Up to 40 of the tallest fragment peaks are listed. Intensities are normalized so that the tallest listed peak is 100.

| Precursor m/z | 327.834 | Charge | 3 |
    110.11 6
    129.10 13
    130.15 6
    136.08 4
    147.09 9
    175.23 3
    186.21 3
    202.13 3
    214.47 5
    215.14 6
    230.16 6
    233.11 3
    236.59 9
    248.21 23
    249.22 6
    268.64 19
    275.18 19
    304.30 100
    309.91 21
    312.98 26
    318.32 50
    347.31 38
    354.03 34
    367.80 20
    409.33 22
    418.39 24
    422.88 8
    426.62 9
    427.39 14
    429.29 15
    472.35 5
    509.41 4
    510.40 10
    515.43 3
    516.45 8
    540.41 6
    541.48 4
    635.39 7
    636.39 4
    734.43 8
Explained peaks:
mz,ion
147.09,y1
275.18,y2
268.64,y4++
304.30,y5++
427.39,y7++
418.39,b7++
129.10,y1-H2O
409.33,b7-H2O++
248.21,a2
347.31,a3
354.03,y6++ or b6++
Best candidate: KM[Oxidation]VANM[Oxidation]QK
Chance of being right: 0.45
Competing matches: LKDDSEFK (0.15)
More than one sequence is compatible with the scan.
Observed mass: 980.480 Da

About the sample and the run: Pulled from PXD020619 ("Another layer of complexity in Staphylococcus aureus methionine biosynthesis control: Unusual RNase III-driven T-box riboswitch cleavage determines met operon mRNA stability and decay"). The sample was taken from Staphylococcus aureus subsp. aureus str. Newman. Conditions of this sample: strain: Newman; material: cells; medium: chemically defined medium without methionine; treatment: methionine addition after methionine deprivation; dose: 10 mM methionine. The sample was digested using trypsin. Expect fragment mass errors of up to 0.5 m/z.